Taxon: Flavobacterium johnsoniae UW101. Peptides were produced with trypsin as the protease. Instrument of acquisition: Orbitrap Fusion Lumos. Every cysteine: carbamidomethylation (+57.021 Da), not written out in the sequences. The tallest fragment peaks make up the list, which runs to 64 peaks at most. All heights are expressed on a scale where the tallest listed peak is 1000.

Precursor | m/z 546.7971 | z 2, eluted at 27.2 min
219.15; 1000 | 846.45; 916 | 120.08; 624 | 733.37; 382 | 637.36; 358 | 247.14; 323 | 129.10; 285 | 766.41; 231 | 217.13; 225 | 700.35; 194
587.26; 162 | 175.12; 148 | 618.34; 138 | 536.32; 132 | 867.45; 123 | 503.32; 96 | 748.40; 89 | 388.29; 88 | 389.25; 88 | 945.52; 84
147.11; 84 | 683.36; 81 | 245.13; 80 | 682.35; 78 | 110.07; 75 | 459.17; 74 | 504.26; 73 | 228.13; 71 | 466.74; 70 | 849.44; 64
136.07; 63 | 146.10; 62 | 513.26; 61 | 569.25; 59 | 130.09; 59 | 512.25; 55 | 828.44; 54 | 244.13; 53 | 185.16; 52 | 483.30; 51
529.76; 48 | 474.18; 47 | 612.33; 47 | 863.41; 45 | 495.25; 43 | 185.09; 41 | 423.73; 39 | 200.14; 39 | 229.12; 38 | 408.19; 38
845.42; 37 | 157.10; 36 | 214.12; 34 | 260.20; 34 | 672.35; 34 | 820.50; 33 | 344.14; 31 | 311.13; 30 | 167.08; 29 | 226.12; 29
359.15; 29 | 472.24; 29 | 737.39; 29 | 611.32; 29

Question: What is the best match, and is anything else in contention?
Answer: FVIDDDKIK (confidence 0.99)

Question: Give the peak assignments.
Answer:
120.08,imm. F
129.10,y1-H2O
130.09,y1-NH3
147.11,y1
219.15,a2
229.12,int. ID
244.13,int. DK
247.14,b2
260.20,y2
344.14,int. IDD
359.15,int. DDK
388.29,y3
423.73,y7 2+
459.17,int. IDDD
472.24,int. DDKI
474.18,int. DDDK
503.32,y4
618.34,y5
733.37,y6
828.44,y7-H2O
846.45,y7
945.52,y8

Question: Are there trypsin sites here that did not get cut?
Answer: Missed cleavage count: 1; located after K7.

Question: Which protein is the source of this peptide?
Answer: Phosphoesterase (Fjoh_4666, A5FAU9), residues 160 to 168.

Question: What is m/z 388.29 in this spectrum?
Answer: The peak at m/z 388.29 comes from y3, that is, the last 3 residues (KIK), charge 1+.

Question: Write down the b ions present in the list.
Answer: b2.